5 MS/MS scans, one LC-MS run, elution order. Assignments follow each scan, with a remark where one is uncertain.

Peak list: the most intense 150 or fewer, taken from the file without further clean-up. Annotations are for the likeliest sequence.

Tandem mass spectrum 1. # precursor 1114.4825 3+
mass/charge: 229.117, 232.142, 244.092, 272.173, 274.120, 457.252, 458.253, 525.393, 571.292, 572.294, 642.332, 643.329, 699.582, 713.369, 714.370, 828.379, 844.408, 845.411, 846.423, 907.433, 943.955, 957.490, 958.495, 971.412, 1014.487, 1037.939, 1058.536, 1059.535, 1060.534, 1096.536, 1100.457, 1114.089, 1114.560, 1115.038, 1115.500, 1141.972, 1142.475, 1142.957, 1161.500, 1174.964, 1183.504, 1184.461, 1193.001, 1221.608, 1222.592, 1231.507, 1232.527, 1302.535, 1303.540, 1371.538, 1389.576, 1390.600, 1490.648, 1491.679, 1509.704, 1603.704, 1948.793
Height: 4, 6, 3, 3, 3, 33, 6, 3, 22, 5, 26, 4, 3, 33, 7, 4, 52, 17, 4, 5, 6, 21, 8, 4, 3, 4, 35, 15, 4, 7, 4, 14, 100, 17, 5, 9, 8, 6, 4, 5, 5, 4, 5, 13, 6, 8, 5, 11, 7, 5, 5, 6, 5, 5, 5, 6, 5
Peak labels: [(229.117, "b2"), (232.142, "y2"), (274.120, "int(MAA)"), (457.252, "y4"), (458.253, "y4 isotope"), (571.292, "y5"), (572.294, "y5 isotope"), (642.332, "y6"), (643.329, "y6 isotope"), (713.369, "y7"), (714.370, "y7 isotope"), (844.408, "y8"), (845.411, "y8 isotope"), (957.490, "y9"), (958.495, "y9 isotope"), (1058.536, "y10"), (1059.535, "y10 isotope"), (1060.534, "y10 2nd isotope"), (1100.457, "b10"), (1141.972, "b21++"), (1142.475, "b21++ isotope"), (1183.504, "b22-H2O++"), (1221.608, "y11"), (1231.507, "b11"), (1302.535, "b12"), (1303.540, "b12 isotope"), (1371.538, "b13-H2O"), (1389.576, "b13"), (1490.648, "b14"), (1603.704, "b15"), (1948.793, "b18")]
Match: DLDGTC(cam)SLHTMASTLDDDGNYTIMAANPQGR with an M+1 precursor
Probability correct: 75%
Could also be: DLDGTC(cam)SLHTMASTLDDDGN(deam)YTIMAANPQGR - 20%

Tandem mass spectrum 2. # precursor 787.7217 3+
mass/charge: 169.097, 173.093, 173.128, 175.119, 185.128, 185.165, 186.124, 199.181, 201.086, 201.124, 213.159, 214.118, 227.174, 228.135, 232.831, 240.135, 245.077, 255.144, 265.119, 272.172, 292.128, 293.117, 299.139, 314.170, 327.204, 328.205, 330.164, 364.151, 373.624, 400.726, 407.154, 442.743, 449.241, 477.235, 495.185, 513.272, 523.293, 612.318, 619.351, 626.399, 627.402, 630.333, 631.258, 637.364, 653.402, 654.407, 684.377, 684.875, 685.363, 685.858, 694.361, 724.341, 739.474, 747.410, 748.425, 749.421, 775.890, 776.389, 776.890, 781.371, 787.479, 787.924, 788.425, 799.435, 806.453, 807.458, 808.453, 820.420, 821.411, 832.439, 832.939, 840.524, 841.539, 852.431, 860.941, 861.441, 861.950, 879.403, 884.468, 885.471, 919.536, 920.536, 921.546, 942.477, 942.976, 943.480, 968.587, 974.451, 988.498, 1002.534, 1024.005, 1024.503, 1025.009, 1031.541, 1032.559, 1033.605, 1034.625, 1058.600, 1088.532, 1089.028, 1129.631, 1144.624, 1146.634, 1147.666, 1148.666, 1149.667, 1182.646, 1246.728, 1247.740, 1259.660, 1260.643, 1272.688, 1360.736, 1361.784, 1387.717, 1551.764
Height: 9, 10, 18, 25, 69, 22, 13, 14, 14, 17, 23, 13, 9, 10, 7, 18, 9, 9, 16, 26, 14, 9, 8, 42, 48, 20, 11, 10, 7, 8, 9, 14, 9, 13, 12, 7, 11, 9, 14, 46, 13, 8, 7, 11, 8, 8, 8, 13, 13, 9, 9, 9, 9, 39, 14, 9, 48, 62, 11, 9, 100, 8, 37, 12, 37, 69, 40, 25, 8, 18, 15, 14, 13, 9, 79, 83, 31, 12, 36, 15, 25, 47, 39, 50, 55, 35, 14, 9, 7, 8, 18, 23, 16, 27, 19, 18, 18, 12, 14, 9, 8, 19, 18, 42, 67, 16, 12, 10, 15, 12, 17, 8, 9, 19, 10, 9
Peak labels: [(175.119, "y1"), (185.128, "b2"), (186.124, "y3++"), (255.144, "y2-NH3"), (272.172, "y2"), (314.170, "b3"), (364.151, "int(AEY)"), (407.154, "int(YQD)"), (442.743, "y8++"), (449.241, "a4"), (477.235, "b4"), (619.351, "y5"), (630.333, "y11++"), (685.363, "y12-H2O++"), (694.361, "y12++"), (747.410, "y7"), (775.890, "y13++"), (776.389, "y13++ isotope"), (776.890, "y13++ 2nd isotope"), (832.439, "y14++"), (832.939, "y14++ isotope"), (852.431, "y15-NH3++"), (860.941, "y15++"), (861.441, "y15++ isotope"), (861.950, "y15++ 2nd isotope"), (884.468, "y8"), (885.471, "y8 isotope"), (942.477, "y16++"), (942.976, "y16++ isotope"), (943.480, "y16++ 2nd isotope"), (1024.005, "y17++"), (1024.503, "y17++ isotope"), (1025.009, "y17++ 2nd isotope"), (1031.541, "y9"), (1088.532, "y18++"), (1089.028, "y18++ isotope"), (1144.624, "y10"), (1259.660, "y11"), (1387.717, "y12")]
Match: LAEYYGLYQDLFHGATFVPR with an M+1 precursor
Probability correct: 90%
Mods: none
Bonds covered: 16 of 19
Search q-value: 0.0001

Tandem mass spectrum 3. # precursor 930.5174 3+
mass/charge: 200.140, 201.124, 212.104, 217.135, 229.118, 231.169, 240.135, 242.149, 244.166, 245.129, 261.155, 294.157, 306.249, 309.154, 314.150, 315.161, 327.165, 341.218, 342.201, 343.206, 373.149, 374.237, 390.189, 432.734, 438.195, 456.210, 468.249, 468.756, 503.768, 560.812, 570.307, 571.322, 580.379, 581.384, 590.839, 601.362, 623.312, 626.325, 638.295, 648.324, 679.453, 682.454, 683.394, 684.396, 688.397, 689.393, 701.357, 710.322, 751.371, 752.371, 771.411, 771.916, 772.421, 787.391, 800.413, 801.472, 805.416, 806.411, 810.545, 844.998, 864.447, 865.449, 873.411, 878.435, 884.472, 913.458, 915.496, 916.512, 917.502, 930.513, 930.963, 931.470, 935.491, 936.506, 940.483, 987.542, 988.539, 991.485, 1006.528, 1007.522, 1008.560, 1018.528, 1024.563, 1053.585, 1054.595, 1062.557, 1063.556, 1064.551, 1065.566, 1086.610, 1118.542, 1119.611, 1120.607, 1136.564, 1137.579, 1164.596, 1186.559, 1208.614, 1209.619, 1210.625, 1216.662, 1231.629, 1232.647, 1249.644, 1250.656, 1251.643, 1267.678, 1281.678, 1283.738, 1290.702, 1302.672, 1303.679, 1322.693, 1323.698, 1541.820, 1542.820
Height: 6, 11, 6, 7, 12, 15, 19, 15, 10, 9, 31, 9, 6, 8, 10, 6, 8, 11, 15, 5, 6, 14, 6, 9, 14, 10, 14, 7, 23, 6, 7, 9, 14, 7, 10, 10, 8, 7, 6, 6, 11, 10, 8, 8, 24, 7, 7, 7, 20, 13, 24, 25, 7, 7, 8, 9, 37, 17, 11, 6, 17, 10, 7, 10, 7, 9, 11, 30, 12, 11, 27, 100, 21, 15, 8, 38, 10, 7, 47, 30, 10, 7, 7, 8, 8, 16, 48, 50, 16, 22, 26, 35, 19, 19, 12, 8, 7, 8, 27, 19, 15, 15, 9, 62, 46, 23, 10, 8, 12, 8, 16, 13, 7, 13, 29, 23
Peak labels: [(231.169, "y2"), (294.157, "b3"), (341.218, "y3-H2O"), (342.201, "y3-NH3"), (343.206, "y3-NH3 isotope"), (432.734, "b9++"), (468.249, "b10++"), (503.768, "b11++"), (623.312, "b6"), (682.454, "y6"), (751.371, "b8"), (752.371, "b8 isotope"), (810.545, "y7"), (864.447, "b9"), (865.449, "b9 isotope"), (930.513, "precursor+++"), (935.491, "b10"), (1006.528, "b11"), (1119.611, "b12"), (1120.607, "b12 isotope"), (1232.647, "b13-H2O")]
Match: VGHLSEGAIAAIMQQGDTSIKPILQVI
Probability correct: 90%
Mods: none
Error: +5.3 ppm
Bonds covered: 10 of 26
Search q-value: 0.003

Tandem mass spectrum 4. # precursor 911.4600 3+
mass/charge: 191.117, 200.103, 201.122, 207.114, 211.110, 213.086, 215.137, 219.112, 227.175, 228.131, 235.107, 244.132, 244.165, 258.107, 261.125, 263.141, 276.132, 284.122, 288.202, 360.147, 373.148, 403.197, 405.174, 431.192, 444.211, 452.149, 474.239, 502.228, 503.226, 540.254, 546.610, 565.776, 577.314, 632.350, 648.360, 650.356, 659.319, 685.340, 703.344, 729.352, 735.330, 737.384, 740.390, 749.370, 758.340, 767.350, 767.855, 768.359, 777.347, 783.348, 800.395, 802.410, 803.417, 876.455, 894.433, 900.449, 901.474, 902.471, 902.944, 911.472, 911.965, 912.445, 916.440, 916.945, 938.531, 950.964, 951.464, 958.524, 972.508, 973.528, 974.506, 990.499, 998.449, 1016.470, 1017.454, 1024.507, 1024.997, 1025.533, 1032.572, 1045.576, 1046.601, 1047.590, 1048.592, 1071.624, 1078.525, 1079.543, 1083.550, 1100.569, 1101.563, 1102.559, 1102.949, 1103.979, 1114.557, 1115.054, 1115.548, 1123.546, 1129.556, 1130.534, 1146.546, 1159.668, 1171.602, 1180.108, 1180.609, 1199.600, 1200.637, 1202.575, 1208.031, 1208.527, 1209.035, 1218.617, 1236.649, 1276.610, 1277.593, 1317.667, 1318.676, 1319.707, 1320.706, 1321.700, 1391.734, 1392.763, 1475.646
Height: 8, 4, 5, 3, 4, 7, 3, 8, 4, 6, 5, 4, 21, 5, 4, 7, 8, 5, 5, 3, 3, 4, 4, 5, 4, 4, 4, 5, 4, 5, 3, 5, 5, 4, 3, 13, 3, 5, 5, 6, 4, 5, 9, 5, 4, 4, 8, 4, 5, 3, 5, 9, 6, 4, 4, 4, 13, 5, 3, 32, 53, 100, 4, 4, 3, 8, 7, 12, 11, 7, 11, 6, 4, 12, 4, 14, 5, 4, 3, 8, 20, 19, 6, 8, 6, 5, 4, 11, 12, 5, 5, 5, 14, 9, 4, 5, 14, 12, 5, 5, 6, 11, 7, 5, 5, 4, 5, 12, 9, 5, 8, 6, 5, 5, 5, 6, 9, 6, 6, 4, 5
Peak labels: [(244.165, "y2"), (444.211, "b8++"), (767.350, "b13++"), (767.855, "b13++ isotope"), (768.359, "b13++ 2nd isotope"), (783.348, "b7-NH3"), (800.395, "b7"), (802.410, "y8"), (803.417, "y8 isotope"), (901.474, "y9"), (902.471, "y9 isotope"), (916.440, "b16++"), (916.945, "b16++ isotope"), (972.508, "y10"), (998.449, "b9-H2O"), (1016.470, "b9"), (1079.543, "y20-NH3++"), (1083.550, "y11-NH3"), (1100.569, "y11"), (1101.563, "y11 isotope"), (1102.559, "y11 2nd isotope"), (1129.556, "b10"), (1276.610, "b11")]
Match: NSQLDKNSEIFQEVQAVCDALGVPK
Probability correct: 90%
Mods: none
Error: +3.5 ppm
Bonds covered: 11 of 24
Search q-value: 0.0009

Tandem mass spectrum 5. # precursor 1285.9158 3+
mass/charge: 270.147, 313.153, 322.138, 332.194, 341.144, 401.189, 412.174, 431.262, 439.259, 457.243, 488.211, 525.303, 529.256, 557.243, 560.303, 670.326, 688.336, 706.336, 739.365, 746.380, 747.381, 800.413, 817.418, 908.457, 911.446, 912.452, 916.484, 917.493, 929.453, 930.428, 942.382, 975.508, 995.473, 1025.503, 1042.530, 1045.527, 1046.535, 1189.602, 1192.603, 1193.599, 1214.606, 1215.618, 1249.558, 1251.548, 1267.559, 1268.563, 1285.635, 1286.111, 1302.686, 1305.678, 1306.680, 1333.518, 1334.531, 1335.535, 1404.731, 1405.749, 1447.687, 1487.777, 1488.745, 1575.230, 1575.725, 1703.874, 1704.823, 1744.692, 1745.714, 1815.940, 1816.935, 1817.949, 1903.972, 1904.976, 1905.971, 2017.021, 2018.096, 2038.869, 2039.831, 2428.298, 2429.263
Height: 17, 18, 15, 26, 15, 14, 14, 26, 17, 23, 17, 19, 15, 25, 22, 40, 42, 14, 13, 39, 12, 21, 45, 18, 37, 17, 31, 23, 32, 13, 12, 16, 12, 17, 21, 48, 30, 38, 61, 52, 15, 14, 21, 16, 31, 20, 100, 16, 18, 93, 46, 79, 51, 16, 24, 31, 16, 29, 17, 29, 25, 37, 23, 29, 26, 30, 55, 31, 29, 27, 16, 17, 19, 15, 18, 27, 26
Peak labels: [(270.147, "b3-H2O"), (332.194, "y3"), (401.189, "b4-H2O"), (431.262, "y4"), (488.211, "b5-H2O"), (560.303, "y5"), (688.336, "b7-H2O"), (706.336, "b7"), (746.380, "y6"), (747.381, "y6 isotope"), (817.418, "y7"), (916.484, "y8"), (917.493, "y8 isotope"), (1045.527, "y9"), (1046.535, "y9 isotope"), (1192.603, "y10"), (1193.599, "y10 isotope"), (1305.678, "y11"), (1306.680, "y11 isotope"), (1404.731, "y12"), (1575.230, "y27++"), (1575.725, "y27++ isotope"), (1816.935, "y16"), (1817.949, "y16 isotope"), (2038.869, "b18")]
Match: SLSMSSLPGLEDWEDEFDPEN(deam)AVLFEVAWEVANK with an M+1 precursor
Probability correct: 50%
Could also be: SLSMSSLPGLEDWEDEFDPENAVLFEVAWEVANK with an M+2 precursor - 40%

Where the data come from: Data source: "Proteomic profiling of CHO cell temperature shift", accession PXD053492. The sample was sourced from Cricetulus griseus. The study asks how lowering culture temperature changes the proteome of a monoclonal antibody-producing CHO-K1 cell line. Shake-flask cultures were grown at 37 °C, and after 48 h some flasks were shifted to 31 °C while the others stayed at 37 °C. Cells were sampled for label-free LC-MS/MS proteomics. The proteins had been digested by trypsin. Which instrument and fragmentation? Orbitrap Eclipse and HCD.